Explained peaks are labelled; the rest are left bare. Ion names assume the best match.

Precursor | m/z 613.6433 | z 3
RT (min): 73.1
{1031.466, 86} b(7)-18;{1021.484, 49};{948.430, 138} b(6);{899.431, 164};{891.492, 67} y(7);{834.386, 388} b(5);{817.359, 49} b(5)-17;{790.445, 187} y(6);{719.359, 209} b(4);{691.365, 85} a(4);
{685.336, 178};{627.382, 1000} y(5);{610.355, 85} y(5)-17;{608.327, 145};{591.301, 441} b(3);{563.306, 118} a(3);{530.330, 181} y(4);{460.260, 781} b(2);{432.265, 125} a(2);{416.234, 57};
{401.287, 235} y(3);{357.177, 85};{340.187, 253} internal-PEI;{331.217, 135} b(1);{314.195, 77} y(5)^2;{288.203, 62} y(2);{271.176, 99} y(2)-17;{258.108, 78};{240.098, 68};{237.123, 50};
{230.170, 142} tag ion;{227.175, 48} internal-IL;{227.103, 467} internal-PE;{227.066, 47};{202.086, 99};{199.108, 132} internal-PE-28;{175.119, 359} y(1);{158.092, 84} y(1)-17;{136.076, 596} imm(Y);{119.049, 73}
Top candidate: [TMT6plex]-TEMQDNTYPEILR [99%]
Modified residues: a TMT 6/10/11-plex tag on the N-terminus | Chemical formula: C76[13C]4H128N19[15N]O27S | Monoisotopic mass: 1837.9083 Da | Mass error: -0.1 ppm | Share of listed intensity explained: 86% | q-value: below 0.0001 | Protein: ATP-dependent RNA helicase DHX15 (DHX15, O43143) | Organism: Homo sapiens | Residues the ladder does not order: none

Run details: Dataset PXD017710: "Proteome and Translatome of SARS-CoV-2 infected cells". Species: Homo sapiens. Experimental condition: run type: fraction series; material: cells; fraction: 2. Peptides were generated by digestion with trypsin. MS/MS on Q Exactive HF, fragmentation by HCD.